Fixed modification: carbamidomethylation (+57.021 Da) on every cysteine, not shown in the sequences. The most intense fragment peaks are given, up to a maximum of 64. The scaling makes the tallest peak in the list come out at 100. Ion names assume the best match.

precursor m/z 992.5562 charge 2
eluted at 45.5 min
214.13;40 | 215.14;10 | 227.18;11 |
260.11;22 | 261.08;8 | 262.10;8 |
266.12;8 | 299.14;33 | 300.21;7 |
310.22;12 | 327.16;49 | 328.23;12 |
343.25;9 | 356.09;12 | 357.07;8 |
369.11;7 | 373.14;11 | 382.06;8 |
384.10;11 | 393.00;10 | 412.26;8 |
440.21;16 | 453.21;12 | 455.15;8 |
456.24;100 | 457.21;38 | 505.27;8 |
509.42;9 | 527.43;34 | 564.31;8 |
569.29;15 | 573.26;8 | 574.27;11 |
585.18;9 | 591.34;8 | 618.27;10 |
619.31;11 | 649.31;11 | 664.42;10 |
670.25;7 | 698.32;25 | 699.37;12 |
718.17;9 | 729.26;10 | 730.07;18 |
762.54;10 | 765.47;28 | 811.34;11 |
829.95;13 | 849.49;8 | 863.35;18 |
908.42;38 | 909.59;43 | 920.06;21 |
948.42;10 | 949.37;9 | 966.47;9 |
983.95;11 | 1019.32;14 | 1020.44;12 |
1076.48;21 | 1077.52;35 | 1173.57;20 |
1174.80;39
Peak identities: 260.11 is y2, 456.24 is y4, 527.43 is y5, 664.42 is y6, 908.42 is y8, 214.13 is b3, 327.16 is b4, 440.21 is b5, 569.29 is b6, 698.32 is b7, 948.42 is b9, 1076.48 is b10, 299.14 is a4, 412.26 is a5, 670.25 is a7, 811.34 is y7 or b8, 1173.57 is y10 or b11, 457.21 is y4 13C, 699.37 is b7 13C
Sequence: AAAIIEELHQPFHAPVIK (confident, 99%)
Matched intensity: 47% | Bond coverage: 11 of 17 | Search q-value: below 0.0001 | Species: Bacillus subtilis | Precursor neutral mass: 1983.098 Da | Residues the ladder does not order: L8-H9, P11-F12, P15-V16, I17-K18

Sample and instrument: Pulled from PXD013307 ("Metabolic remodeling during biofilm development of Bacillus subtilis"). The material is from Bacillus subtilis subsp. subtilis NCIB 3610 = ATCC 6051 = DSM 10. Experimental condition: strain: NCIB 3610; material: pellicle biofilm cells; time: 32 h. Enzymatic digestion was performed using trypsin. The peptide ions were fragmented by HCD. Fragments were measured at unit resolution, so match them within 0.5 m/z.